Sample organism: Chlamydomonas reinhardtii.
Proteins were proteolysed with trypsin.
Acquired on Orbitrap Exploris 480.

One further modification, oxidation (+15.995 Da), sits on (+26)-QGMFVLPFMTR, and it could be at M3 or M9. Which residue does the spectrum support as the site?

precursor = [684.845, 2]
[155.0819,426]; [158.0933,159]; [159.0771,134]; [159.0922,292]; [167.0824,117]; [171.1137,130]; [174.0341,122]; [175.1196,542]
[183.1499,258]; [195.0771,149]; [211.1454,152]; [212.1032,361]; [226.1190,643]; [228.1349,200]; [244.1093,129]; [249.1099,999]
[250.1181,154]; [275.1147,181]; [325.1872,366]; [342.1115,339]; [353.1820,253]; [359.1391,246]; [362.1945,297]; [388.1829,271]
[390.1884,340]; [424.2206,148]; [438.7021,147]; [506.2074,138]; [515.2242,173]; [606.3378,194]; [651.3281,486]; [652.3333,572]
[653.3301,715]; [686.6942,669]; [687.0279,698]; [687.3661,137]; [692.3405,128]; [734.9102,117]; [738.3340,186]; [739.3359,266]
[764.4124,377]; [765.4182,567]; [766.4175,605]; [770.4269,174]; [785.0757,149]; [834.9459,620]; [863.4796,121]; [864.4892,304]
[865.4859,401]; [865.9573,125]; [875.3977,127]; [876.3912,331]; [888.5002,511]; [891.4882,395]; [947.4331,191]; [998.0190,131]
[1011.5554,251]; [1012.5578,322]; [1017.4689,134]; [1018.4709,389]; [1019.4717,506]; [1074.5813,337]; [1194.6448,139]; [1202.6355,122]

The site that agrees with b3+ at 359.1391, y5+ at 651.3281 and y6+ at 764.4124 is M3 and not M9. The modified site is M3, giving (+26)-QGM(ox)FVLPFMTR.

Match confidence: probable
What each peak is:
155.0819	b1+
158.0933	y1-NH3+
175.1196	y1+
195.0771	b2-NH3+
212.1032	b2+
342.1115	b3-NH3+
359.1391	b3+
506.2074	b4+
651.3281	y5+
764.4124	y6+
863.4796	y7+